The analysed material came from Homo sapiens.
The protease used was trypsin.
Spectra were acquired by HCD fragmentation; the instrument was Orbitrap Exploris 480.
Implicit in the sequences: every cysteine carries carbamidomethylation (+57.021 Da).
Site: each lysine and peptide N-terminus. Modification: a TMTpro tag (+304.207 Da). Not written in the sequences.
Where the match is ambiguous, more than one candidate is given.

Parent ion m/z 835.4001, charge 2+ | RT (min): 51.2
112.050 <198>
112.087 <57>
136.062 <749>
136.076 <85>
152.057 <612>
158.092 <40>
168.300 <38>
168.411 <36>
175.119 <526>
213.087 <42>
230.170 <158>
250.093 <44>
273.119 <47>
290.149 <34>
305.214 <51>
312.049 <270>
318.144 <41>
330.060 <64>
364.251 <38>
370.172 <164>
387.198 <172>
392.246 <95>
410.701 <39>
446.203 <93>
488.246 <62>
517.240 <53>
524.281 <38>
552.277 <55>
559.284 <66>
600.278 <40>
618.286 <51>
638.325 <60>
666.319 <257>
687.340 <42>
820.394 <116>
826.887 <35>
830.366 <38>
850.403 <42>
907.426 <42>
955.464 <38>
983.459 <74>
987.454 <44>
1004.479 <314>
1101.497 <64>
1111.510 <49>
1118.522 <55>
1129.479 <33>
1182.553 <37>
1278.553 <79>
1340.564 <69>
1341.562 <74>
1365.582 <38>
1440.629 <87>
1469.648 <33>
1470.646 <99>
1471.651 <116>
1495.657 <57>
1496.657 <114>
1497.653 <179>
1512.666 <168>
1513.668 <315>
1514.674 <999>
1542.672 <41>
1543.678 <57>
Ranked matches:
* SCNPGYQATPDR	confident
Molecular formula: C63[13C]7H109N19[15N]2O24S | Precursor mass error: +0.4 ppm | Share of listed intensity explained: 39% | Cleavages seen: 11 of 11 | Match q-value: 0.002 | Protein: Fibrillin-2 (FBN2, P35556) | Taxon: Homo sapiens | Neutral mass: 1668.786 Da | Specificity: one end was not made by the enzyme | Order not fixed by the main ion series: none
Fragment ions: 175.119 [y1], 290.149 [y2], 387.198 [y3], 488.246 [y4], 559.284 [y5], 687.340 [y6], 850.403 [y7], 907.426 [y8], 1004.479 [y9], 1118.522 [y10], 1278.553 [y11], 392.246 [b1], 552.277 [b2], 666.319 [b3], 820.394 [b5], 983.459 [b6], 1111.510 [b7], 1182.553 [b8], 158.092 [y1-17], 273.119 [y2-17], 370.172 [y3-17], 987.454 [y9-17], 1101.497 [y10-17], 364.251 [a1], 524.281 [a2], 638.325 [a3], 955.464 [a6], 826.887 [p-17^2], 318.144 [PGY internal], 446.203 [PGYQ internal], 517.240 [PGYQA internal], 618.286 [PGYQAT internal], 112.087 [imm. R-17], 136.076 [imm. Y], 305.214 [whole tag]